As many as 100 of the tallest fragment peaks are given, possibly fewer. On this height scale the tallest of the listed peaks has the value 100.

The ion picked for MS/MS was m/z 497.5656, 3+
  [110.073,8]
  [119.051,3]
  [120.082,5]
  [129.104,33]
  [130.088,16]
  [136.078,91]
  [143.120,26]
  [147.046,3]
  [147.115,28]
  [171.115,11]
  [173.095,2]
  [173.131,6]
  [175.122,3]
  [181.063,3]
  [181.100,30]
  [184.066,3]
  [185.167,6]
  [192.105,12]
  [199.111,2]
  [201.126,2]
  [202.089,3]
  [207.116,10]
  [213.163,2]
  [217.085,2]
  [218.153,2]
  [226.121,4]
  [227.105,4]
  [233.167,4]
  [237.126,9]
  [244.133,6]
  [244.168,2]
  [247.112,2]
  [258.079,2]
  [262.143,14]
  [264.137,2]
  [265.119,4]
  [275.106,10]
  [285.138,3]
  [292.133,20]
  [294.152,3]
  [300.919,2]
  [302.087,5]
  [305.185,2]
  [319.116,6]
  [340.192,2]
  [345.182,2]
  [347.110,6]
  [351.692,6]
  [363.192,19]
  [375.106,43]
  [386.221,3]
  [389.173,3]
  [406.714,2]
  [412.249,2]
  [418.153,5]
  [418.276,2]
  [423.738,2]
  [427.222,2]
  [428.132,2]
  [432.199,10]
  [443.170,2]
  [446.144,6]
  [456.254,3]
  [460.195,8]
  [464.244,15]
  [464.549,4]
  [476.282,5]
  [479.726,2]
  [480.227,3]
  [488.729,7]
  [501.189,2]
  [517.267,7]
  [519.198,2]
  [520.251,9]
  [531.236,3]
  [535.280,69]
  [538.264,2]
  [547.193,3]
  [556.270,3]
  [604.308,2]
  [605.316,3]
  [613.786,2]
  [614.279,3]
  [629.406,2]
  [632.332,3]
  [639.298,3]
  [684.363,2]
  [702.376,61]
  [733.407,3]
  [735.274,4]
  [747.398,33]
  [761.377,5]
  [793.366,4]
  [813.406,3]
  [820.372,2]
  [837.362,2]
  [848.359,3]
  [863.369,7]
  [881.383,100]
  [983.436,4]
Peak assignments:
y(1) 147.115
y(2) 294.152
y(4) 520.251
y(6) 820.372
y(7) 983.436
y(10)++ 613.786
b(2) 265.119
y(1)-H2O 129.104
y(1)-NH3 130.088
y(4)-CH4SO 456.254
y(5)-H2O 639.298
b(2)-H2O 247.112
a(2) 237.126
immonium H 110.073
immonium Y 136.078
First choice: YTSGVYYHPEM(+15.99)K
Conf.: almost certain
Modified residues: oxidation on M11; Explained intensity: 23%; Bonds covered: 6 of 11; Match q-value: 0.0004; Protein's organism: Carnobacterium maltaromaticum; Measured neutral mass: 1489.675 Da; Order taken from the database: Y1-T2, S3-V5, Y7-H8, P9-E10

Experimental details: Sample details: material: bacterial cells; medium: meat simulation medium; time: exponential growth phase. Digestion enzyme: trypsin. Measured on Q Exactive HF-X (HCD).